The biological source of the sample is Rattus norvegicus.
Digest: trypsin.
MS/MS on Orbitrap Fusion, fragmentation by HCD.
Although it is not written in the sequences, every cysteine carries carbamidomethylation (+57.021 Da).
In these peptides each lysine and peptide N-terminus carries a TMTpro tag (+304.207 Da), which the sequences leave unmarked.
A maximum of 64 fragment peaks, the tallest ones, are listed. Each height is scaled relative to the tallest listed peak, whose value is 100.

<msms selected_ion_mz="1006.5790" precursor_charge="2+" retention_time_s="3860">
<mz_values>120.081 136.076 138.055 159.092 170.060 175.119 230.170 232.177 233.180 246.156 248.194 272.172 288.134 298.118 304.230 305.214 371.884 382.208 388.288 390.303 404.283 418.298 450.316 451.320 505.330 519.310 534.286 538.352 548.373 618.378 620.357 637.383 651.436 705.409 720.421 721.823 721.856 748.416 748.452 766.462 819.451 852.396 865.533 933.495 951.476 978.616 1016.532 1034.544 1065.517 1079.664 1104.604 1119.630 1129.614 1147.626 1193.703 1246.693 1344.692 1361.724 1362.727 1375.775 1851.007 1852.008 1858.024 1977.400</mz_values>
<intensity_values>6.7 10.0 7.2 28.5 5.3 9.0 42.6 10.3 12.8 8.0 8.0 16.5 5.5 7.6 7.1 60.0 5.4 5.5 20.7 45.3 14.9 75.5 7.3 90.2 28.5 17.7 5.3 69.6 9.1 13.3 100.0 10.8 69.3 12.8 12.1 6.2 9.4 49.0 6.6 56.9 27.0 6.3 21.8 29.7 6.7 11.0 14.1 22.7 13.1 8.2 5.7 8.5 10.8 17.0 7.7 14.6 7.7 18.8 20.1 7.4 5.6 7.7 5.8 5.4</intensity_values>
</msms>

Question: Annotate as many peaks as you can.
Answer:
620.357	b3+
451.320	y1+
418.298	b1+
538.352	y2+
651.436	y3+
305.214	tag ion
766.462	y4+
748.416	b4+
390.303	a1+
933.495	b6+
505.330	b2+
819.451	b5+
1034.544	b7+
865.533	y5+
1362.727	b10+ isotope
1361.724	b10+
1147.626	b8+
1246.693	b9+
1016.532	b7-H2O+
720.421	a4+
978.616	y6+
1129.614	b8-H2O+
1119.630	a8+
1079.664	y7+
1344.692	b10-NH3+
1193.703	y8+
1375.775	y10-NH3+
748.452	y4-H2O+

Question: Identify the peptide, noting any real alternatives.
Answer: LSDQANTLVDLSK, confident

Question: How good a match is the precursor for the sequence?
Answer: The deviation from the calculated m/z of 1006.5796 is -0.6 ppm.

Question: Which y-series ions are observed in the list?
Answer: y1, y2, y3, y4, y5, y6, y7 and y8.

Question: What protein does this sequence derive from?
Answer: Small conductance calcium-activated potassium channel protein 3 (Kcnn3, P70605), residues 622 to 634; number of other genes with the same peptide: 1.